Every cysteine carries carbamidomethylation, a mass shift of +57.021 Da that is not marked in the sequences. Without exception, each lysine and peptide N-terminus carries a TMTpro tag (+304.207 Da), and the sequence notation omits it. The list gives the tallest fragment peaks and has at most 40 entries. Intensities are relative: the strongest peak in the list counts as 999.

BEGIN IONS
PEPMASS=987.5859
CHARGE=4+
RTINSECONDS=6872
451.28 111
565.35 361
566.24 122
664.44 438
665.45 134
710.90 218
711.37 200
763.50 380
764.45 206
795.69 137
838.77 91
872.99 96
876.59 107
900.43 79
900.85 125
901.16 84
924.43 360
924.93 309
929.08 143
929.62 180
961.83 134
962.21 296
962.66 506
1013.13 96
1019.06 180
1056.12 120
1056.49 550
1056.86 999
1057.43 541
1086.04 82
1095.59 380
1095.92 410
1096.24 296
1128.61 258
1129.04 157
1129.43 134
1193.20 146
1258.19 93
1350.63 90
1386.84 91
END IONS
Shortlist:
1) VIQANASKPLLIIAEDVEGEALSTLVVNK (confidence 90%)
PTMs: only the fixed ones | Error: -0.8 ppm | Matched intensity: 28% | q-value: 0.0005 | Protein match: Chaperonin GroEL (groEL, A0A291QDT9) | Species: Streptomyces formicae | Order taken from the database: V1-K8, P9-L11, I13-E15, D16-V17, E18-E20, A21-T24
Assignments:
  451.28 y1+
  565.35 y2+
  664.44 y3+
  763.50 y4+
  876.59 y5+
  710.90 b8++
  872.99 b11++
  929.08 b12++
  1086.04 b15++
  1193.20 b17++
  1350.63 b20++
  566.24 y2+ iso1
  665.45 y3+ iso1
  764.45 y4+ iso1

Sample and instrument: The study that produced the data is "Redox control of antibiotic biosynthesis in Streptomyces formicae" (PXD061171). organism=Streptomyces formicae. The protein sample was treated with trypsin for digestion. Data were collected with CID fragmentation on Orbitrap Eclipse. Expect fragment mass errors of up to 0.5 m/z.